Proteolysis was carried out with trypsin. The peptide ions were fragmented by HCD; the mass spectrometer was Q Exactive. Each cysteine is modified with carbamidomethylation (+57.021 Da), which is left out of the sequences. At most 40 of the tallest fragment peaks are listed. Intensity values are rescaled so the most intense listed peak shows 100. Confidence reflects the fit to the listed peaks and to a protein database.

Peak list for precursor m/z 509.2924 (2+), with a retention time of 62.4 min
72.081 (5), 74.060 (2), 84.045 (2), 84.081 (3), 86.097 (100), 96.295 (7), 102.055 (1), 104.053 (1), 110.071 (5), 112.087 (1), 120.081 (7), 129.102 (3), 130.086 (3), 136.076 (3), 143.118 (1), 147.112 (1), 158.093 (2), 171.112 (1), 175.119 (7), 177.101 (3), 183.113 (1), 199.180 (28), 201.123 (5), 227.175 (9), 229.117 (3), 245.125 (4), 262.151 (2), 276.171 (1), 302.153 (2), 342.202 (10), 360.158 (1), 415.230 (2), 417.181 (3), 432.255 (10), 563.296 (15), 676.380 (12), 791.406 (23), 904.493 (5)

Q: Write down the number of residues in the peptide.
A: 9 amino acid residues.

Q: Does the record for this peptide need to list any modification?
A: No, none to report.

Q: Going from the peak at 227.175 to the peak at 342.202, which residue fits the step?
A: Subtraction gives 115.027, which matches the residue mass of aspartate (D) (115.027).

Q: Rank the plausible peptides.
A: ILDIMGLSR (confidence 99%)

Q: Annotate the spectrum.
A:
175.119	y1 +R
262.151	y2 +S
432.255	y4 +GL
563.296	y5 +M
676.380	y6 +I
791.406	y7 +D
904.493	y8 +L
227.175	b2 +IL
342.202	b3 +D
158.093	y1-NH3
245.125	y2-NH3
415.230	y4-NH3
199.180	a2
143.118	internal-GL-CO
171.112	internal-GL
183.113	internal-LS-H2O
201.123	internal-LS
229.117	internal-LD
302.153	internal-IMG
360.158	internal-DIM
417.181	internal-DIMG
86.097	immonium L/I
104.053	immonium M
112.087	immonium R-NH3